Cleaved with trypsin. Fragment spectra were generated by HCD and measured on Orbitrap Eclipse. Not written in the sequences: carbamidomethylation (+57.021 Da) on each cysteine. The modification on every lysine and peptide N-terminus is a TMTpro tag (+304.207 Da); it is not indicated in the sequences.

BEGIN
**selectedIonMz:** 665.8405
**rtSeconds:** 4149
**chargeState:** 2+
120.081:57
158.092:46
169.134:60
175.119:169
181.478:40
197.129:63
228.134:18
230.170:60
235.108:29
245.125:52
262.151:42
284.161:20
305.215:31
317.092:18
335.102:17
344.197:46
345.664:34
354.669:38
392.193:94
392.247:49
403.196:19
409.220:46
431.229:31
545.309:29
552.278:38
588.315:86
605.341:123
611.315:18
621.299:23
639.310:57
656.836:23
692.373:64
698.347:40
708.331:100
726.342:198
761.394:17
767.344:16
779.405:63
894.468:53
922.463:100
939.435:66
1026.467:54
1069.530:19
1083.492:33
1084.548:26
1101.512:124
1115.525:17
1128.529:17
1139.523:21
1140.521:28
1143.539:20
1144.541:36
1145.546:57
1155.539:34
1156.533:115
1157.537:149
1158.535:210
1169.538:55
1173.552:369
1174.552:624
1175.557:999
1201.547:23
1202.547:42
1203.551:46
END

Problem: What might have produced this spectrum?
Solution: SCSSPVFSR
Chance of being right: 0.99

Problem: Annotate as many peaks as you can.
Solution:
ion	m/z
imm(F)	120.081
y1-NH3	158.092
y1	175.119
y2-NH3	245.125
y2	262.151
SPV internal	284.161
cleaved tag	305.215
CSS-H2O internal	317.092
CSS internal	335.102
PVF internal	344.197
y3-NH3	392.193
b1	392.247
y3	409.220
SPVF internal	431.229
b2	552.278
y5-NH3	588.315
y5	605.341
a3	611.315
b3-H2O	621.299
b3	639.310
precursor-H2O^2+	656.836
y6	692.373
a4	698.347
b4-H2O	708.331
b4	726.342
y7-H2O	761.394
y7	779.405
a6	894.468
b6	922.463
y8	939.435
b7	1069.530